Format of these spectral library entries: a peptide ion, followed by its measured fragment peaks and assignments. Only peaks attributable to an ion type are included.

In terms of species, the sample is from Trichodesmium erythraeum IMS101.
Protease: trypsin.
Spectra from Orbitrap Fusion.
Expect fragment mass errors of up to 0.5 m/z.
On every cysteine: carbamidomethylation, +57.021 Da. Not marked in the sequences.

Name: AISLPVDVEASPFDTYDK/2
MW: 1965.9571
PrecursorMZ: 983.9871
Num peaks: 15
157.1 42 a2
185.2 50 b2
254.1 88 b3-H2O
272.1 100 b3
367.1 25 b4-H2O
425.2 34 y3
482.1 28 b5
526.2 28 y4
885.3 67 y7
972.4 69 y8
973.3 38 y8 isotope
1043.4 34 y9
1172.4 32 y10
1386.5 44 y12
1387.6 25 y12 isotope
Est. probability: 99%

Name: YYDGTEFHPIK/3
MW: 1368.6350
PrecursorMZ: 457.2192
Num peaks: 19
130.6 7 y2 2+
136.3 100 Imm-Y
147.2 14 y1
260.3 4 y2
299.2 19 a2
357.3 30 y3
358.3 7 y3 isotope
414.2 7 a3
494.3 5 y4
641.3 9 y5
642.3 5 y5 isotope
752.4 3 y6-H2O
770.4 9 y6
771.4 5 y6 isotope
871.4 2 y7
928.4 5 y8
929.5 3 y8 isotope
1043.4 4 y9
1044.4 3 y9 isotope
Est. probability: 99%

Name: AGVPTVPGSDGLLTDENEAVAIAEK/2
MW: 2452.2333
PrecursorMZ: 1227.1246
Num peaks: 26
228.1 21 b3
347.2 92 y3
398.2 25 a5
408.2 100 b5-H2O
426.2 55 b5
460.2 27 y4
497.3 50 a6
507.3 71 b6-H2O
525.2 33 b6
531.3 73 y5
532.3 17 y5 isotope
630.4 25 y6
702.3 20 y13 2+
830.4 27 y8
926.5 22 y9-H2O
944.5 20 y9
965.4 89 y19 2+
1073.5 40 y10
1188.5 34 y11
1289.5 23 y12
1290.5 17 y12 isotope
1402.7 41 y13
1403.6 32 y13 isotope
1572.7 18 y15
1928.8 21 y19
1929.8 17 y19 isotope
Est. probability: 98%

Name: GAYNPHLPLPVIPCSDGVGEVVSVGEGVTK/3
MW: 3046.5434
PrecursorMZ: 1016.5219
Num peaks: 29
230.1 13 y2-H2O
248.1 15 y2
345.1 24 y7 2+
404.3 14 y4
426.0 13 b8 2+
503.1 11 b5
531.3 19 b10 2+
590.3 74 y6
591.3 30 y6 isotope
640.3 23 b6
689.3 14 y7
725.3 33 a7
736.2 20 b7-NH3
753.3 83 b7
776.4 55 y8
777.4 21 y8 isotope
875.5 39 y9
876.4 24 y9 isotope
888.4 22 y18 2+
919.8 14 y27 3+
963.5 39 b9
964.4 28 b9 isotope
1159.6 48 b11
1160.6 100 y12
1161.6 60 y12 isotope
1272.6 57 b12
1273.7 46 b12 isotope
1316.6 17 y14
1317.7 11 y14 isotope
Est. probability: 99%